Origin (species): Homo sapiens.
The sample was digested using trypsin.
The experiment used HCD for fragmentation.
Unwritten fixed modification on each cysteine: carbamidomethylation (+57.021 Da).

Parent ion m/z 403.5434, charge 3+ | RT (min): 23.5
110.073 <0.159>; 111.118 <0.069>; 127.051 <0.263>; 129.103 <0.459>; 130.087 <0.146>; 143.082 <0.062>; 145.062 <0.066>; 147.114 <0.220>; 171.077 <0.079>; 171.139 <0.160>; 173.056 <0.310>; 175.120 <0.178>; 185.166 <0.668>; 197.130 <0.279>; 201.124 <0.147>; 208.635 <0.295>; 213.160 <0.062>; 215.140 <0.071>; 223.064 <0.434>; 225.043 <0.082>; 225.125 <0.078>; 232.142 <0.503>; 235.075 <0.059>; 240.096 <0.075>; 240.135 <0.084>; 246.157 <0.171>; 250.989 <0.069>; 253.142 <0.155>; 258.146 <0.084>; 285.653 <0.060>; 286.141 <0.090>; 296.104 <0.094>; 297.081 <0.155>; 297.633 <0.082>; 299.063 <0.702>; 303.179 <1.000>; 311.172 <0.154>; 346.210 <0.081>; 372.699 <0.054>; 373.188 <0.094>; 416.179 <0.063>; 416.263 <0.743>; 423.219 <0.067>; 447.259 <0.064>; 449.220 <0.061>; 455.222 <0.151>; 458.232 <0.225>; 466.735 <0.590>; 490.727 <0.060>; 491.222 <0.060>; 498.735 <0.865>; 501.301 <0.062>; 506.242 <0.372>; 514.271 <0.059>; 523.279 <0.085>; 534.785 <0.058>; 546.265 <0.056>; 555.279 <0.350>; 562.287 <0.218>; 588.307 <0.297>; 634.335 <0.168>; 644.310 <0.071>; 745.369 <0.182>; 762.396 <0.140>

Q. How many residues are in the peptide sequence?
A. Residue count: 11.

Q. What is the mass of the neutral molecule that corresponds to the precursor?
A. (m/z − 1.00728) × 3 = 1207.608 Da.

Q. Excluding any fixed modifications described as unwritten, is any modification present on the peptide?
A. Yes, as follows: oxidation on M4.

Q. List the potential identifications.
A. {"VISM(ox)QKGGNMK": "99%"}

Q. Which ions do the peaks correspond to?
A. 498.735 is y9^2, 185.166 is a2, 466.735 is y9-CH4SO^2, 129.103 is y1-H2O, 506.242 is y5, 555.279 is y10^2, 147.114 is y1, 745.369 is y7-NH3, 634.335 is y6, 455.222 is y8^2, 130.087 is y1-NH3, 762.396 is y7, 373.188 is y7-NH3^2, 523.279 is y10-CH4SO^2, 423.219 is y8-CH4SO^2, 213.160 is b2, 449.220 is y4

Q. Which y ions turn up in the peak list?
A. y1, y4, y5, y6, y7, y8, y9 and y10.

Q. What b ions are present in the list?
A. b2.

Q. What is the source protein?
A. Creatine kinase B-type (CKB, P12277), residues 237 to 247.